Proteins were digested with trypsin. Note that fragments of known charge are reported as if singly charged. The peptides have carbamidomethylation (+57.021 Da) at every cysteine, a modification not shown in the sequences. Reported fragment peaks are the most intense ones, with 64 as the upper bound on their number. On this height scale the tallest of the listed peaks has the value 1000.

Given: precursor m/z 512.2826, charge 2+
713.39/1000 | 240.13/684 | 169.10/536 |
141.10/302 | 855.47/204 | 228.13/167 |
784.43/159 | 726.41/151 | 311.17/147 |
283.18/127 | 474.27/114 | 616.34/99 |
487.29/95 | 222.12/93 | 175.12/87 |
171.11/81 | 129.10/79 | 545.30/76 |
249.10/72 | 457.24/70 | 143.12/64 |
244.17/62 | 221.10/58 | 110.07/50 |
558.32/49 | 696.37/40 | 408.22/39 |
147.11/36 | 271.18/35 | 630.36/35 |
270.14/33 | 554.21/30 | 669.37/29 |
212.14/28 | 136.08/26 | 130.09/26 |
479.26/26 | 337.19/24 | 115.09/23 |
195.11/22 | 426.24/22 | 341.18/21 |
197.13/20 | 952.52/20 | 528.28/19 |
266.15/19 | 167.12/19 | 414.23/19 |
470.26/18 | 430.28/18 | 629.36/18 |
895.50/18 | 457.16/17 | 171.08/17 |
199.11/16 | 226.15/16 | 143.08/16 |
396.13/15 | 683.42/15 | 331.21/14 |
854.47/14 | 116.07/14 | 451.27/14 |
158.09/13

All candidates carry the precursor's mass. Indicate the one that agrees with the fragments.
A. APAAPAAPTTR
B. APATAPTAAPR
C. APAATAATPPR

Selected: A, APAAPAAPTTR. Count the b and y ions that match: 13 for A, 7 for B and 8 for C.

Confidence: 0.99
Ion assignments: y1 (175.12); y4 (474.27); y5 (545.30); y6 (616.34); y7 (713.39); y8 (784.43); y9 (855.47); y10 (952.52); b2 (169.10); b3 (240.13); b4 (311.17); b5 (408.22); b6 (479.26); y1-NH3 (158.09); y4-NH3 (457.24); y5-NH3 (528.28); y7-NH3 (696.37); b3-H2O (222.12); a2 (141.10); a3 (212.14); a4 (283.18); a6 (451.27); internal AA-CO (115.09); internal AA (143.08); internal PT-CO (171.11); internal PT (199.11); internal APT (270.14); internal PAAP (337.19); internal AAPT (341.18)